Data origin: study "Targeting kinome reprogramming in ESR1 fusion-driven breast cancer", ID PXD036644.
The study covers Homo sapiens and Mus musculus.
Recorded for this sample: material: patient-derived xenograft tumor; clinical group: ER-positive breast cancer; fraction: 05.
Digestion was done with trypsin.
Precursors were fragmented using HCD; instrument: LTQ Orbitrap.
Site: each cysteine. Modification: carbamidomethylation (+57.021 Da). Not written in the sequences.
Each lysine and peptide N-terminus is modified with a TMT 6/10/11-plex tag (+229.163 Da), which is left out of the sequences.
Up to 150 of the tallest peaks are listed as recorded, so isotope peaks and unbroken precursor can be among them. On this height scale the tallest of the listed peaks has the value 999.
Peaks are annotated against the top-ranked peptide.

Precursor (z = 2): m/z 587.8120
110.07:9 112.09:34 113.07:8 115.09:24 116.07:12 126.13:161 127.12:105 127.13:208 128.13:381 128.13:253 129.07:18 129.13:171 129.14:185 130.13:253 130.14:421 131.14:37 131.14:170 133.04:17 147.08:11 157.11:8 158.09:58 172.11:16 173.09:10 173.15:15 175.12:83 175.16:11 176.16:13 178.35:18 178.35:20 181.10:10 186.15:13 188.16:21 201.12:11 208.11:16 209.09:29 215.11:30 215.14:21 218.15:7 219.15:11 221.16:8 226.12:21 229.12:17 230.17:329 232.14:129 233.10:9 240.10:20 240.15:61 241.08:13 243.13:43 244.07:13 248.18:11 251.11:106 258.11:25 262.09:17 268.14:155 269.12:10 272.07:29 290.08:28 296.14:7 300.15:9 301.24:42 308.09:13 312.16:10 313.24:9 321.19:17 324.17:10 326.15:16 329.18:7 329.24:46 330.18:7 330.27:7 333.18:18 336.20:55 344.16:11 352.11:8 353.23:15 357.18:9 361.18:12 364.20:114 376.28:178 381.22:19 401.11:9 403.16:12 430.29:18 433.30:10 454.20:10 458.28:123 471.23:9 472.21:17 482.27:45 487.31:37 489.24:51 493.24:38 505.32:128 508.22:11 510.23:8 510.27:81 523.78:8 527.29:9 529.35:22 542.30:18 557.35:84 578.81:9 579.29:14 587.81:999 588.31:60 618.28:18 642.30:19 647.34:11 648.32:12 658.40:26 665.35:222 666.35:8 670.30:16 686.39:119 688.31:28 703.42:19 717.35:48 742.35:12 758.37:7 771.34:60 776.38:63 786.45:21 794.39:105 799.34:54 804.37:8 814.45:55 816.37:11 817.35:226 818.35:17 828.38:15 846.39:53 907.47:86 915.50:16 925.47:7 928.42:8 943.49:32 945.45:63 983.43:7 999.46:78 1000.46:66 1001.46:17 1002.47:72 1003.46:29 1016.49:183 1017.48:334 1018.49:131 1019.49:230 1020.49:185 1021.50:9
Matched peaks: 175.12 y1 +R, 232.14 y2 +G, 361.18 y3 +E, 489.24 y4 +Q, 618.28 y5 +E, 717.35 y6 +V, 846.39 y7 +E, 329.24 b1 +V, 458.28 b2 +E, 557.35 b3 +V, 686.39 b4 +E, 814.45 b5 +Q, 943.49 b6 +E, 157.11 y1-H2O, 158.09 y1-NH3, 215.11 y2-NH3, 344.16 y3-NH3, 471.23 y4-H2O, 472.21 y4-NH3, 828.38 y7-H2O, 301.24 a1, 430.29 a2, 529.35 a3, 658.40 a4, 786.45 a5, 915.50 a6, 578.81 precursor-H2O++, 357.18 int. VEQ, 112.09 immonium R-NH3, 230.17 cleaved tag, 126.13 tag reporter, 127.12 tag reporter, 127.13 tag reporter, 128.13 tag reporter, 128.13 tag reporter, 129.13 tag reporter, 129.14 tag reporter, 130.13 tag reporter, 130.14 tag reporter, 131.14 tag reporter, 131.14 tag reporter
Sequences that fit:
1. VEVEQEGR | fairly confident
Modified residues: only the fixed ones | Error: -8.3 ppm | Matched intensity: 42% | Bond coverage: 7 of 7 | Source protein: Fc receptor-like S, scavenger receptor (Fcrl2, Q91YK7) | Protein positions: 415-422 | Species: Mus musculus | Residues whose order the peaks leave open: none